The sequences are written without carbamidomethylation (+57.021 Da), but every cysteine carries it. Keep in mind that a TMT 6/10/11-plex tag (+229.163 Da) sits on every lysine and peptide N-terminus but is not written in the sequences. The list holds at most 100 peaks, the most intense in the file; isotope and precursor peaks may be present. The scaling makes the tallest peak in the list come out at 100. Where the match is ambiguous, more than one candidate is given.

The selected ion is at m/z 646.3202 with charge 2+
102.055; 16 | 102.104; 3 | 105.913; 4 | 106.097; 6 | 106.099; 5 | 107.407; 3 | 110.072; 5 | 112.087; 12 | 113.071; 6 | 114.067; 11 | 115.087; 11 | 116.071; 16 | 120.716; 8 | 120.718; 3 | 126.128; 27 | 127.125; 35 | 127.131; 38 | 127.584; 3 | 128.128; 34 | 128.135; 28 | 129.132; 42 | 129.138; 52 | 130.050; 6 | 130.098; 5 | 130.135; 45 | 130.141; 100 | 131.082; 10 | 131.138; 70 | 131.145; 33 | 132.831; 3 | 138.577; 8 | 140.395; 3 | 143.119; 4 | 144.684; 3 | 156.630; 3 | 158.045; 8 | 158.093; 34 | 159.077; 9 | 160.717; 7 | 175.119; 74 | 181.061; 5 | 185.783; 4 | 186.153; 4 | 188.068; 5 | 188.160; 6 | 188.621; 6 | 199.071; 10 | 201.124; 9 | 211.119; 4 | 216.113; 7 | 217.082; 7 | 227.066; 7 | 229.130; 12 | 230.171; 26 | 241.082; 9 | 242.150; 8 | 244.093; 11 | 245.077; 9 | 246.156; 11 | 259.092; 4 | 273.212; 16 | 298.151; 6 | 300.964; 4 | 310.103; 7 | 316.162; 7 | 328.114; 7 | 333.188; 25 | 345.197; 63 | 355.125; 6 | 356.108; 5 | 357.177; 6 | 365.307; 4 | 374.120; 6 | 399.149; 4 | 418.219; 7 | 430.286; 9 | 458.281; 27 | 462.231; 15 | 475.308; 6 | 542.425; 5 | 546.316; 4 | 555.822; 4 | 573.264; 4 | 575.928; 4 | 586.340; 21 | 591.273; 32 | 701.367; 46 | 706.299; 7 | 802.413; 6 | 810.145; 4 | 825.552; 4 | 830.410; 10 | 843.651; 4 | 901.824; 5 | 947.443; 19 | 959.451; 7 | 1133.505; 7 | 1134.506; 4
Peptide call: DLQDEESAR (very strong, 99%)
Modifications: only the fixed ones
Chemical formula: C49[13C]4H87N14[15N]O22
Precursor error: +0.3 ppm
Intensity explained: 79%
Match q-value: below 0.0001
From protein: Nuclear pore complex protein Nup50 (Nup50, Q7K0D8)
Organism: Drosophila melanogaster
Order taken from the database: none
Peak annotations: 175.119 is y1 | 246.156 is y2 | 333.188 is y3 | 462.231 is y4 | 591.273 is y5 | 706.299 is y6 | 947.443 is y8 | 345.197 is b1 | 458.281 is b2 | 586.340 is b3 | 701.367 is b4 | 830.410 is b5 | 959.451 is b6 | 158.093 is y1-NH3 | 229.130 is y2-NH3 | 316.162 is y3-NH3 | 573.264 is y5-H2O | 430.286 is a2 | 802.413 is a5 | 131.082 is internal SA-CO | 159.077 is internal SA | 199.071 is internal ES-H2O | 217.082 is internal ES | 227.066 is internal DE-H2O | 241.082 is internal EE-H2O | 242.150 is internal LQ | 244.093 is internal QD | 245.077 is internal DE | 259.092 is internal EE | 356.108 is internal DEE-H2O | 357.177 is internal LQD | 374.120 is internal DEE | 102.055 is E immonium | 112.087 is R-NH3 immonium | 230.171 is intact tag | 126.128 is reporter ion | 127.125 is reporter ion | 127.131 is reporter ion | 128.128 is reporter ion | 128.135 is reporter ion | 129.132 is reporter ion | 129.138 is reporter ion | 130.135 is reporter ion | 130.141 is reporter ion | 131.138 is reporter ion | 131.145 is reporter ion

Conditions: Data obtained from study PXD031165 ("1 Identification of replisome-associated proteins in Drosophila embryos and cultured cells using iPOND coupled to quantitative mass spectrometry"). Sample: Drosophila melanogaster. Sample conditions: material: whole embryos; time: 3-5 h after egg laying (post-MZT); extract: iPOND streptavidin pull-down of EdU-labelled nascent chromatin; multiplexed conditions: EdU pulse and thymidine chase replicates. The sample was digested using trypsin. Ion dissociation was performed by HCD.